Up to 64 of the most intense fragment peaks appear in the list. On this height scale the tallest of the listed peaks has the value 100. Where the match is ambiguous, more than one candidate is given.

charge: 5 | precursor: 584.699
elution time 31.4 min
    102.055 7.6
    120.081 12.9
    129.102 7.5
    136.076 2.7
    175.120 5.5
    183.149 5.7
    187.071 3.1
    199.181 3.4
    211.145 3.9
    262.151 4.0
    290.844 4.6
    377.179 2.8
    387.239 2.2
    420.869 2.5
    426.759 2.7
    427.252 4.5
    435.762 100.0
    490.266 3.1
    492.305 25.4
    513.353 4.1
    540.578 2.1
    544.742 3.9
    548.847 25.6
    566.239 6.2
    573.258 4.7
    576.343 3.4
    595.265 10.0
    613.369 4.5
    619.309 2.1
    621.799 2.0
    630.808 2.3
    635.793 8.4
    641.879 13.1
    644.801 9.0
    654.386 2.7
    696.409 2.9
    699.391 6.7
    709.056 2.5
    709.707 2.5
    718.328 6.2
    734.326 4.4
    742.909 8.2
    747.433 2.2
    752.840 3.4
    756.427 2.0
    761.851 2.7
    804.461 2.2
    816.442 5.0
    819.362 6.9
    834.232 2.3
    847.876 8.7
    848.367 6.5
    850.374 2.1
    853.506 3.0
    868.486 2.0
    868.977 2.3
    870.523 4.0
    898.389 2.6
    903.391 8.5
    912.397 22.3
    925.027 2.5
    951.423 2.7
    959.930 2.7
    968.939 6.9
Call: MRYDFHTHTVFSDGELIPSELIRR
Match confidence: confident, 99%
Elemental formula: C130H199N37O38S
Calculated monoisotopic mass: 2918.4497 Da
Intensity explained: 81%
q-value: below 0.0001
Organism: Methanococcus maripaludis
Order not shown by the fragments: M1-D4, F5-H6, S19-R23
What each peak is:
435.76 y7^2+
548.85 y9^2+
492.31 y8^2+
912.40 b15^2+
641.88 y11^2+
120.08 immonium F
595.27 b9^2+
644.80 b10^2+
847.88 b14^2+
903.39 b15-H2O^2+
635.79 b10-H2O^2+
742.91 y13^2+
102.06 immonium E
968.94 b16^2+
819.36 b13^2+
699.39 y12^2+
718.33 b11^2+
566.24 b4
183.15 int. IP-CO
175.12 y1
816.44 y14^2+
290.84 y7^3+
427.25 y7-NH3^2+
613.37 y10^2+
870.52 y7
211.15 int. IP
544.74 b8^2+
752.84 b12-H2O^2+
187.07 int. GE
696.41 int. PSELIR
959.93 b16-H2O^2+
951.42 b7
761.85 b12^2+
136.08 immonium Y
426.76 y7-H2O^2+
387.24 y6^2+
850.37 b6

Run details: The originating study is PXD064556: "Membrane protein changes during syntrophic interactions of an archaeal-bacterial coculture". The study covers Nitratidesulfovibrio vulgaris str. Hildenborough and Methanococcus maripaludis S2. Conditions of this sample: treatment: monoculture; material: whole cells; medium: CCMA medium, anaerobic, 37 °C; time: stationary phase. Peptides were generated by digestion with trypsin. Fragmentation: HCD; instrument: Orbitrap Exploris 480.